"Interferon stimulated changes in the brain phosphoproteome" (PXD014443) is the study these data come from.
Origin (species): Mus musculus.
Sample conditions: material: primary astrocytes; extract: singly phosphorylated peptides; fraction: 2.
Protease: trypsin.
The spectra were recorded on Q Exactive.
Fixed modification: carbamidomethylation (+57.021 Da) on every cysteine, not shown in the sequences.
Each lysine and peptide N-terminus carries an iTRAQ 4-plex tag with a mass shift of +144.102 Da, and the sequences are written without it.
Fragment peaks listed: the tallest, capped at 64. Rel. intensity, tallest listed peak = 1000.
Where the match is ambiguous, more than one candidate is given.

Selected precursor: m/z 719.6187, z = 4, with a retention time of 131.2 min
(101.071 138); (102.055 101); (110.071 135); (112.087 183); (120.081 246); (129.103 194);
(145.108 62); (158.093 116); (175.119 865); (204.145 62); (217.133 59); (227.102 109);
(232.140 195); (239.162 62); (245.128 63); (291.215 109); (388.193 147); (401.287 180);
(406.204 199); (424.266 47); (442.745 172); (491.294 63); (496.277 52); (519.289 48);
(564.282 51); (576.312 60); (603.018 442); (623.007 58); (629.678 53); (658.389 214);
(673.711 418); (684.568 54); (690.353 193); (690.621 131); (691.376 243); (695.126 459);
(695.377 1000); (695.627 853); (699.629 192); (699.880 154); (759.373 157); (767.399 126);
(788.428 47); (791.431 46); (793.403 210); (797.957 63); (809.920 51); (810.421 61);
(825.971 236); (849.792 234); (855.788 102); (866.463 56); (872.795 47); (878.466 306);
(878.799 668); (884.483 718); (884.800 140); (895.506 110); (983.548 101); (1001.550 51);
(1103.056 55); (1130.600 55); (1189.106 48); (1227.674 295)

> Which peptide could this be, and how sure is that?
{"SSSLGNS[Phospho]PDRGPLRPFVPEQELLR": "99%"}

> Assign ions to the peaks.
175.119 (y1), 401.287 (y3), 658.389 (y5), 884.483 (y7), 442.745 (y7 2+), 983.548 (y8), 1227.674 (y10), 825.971 (y14 2+), 603.018 (y15 3+), 673.711 (y17 3+), 767.399 (y19 3+), 232.140 (b1), 406.204 (b3), 519.289 (b4), 576.312 (b5), 690.353 (b6), 158.093 (y1-NH3), 895.506 (y15-NH3 2+), 1001.550 (y17-NH3 2+), 388.193 (b3-H2O), 759.373 (b7-H3PO4), 564.282 (b10-H3PO4 2+), 1189.106 (b21-H3PO4 2+), 204.145 (a1), 491.294 (a4), 695.126 (prec-H3PO4 4+), 217.133 (int. PF-CO), 227.102 (int. PE), 245.128 (int. PF), 424.266 (int. RGPL), 101.071 (Imm-Q), 102.055 (Imm-E), 112.087 (Imm-R-NH3), 120.081 (Imm-F), 145.108 (cleaved tag), 695.377 (prec-H3PO4 4+ 13C), 695.627 (prec-H3PO4 4+ 13C2)

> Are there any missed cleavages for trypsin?
1, after R10.

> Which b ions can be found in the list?
b1, b3, b4, b5 and b6.

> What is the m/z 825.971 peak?
The annotation at m/z 825.971 is y14 2+, which stands for the last 14 residues (GPLRPFVPEQELLR), charge 2+.

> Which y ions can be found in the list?
y1, y3, y5, y7, y8, y10, y14, y15, y17 and y19.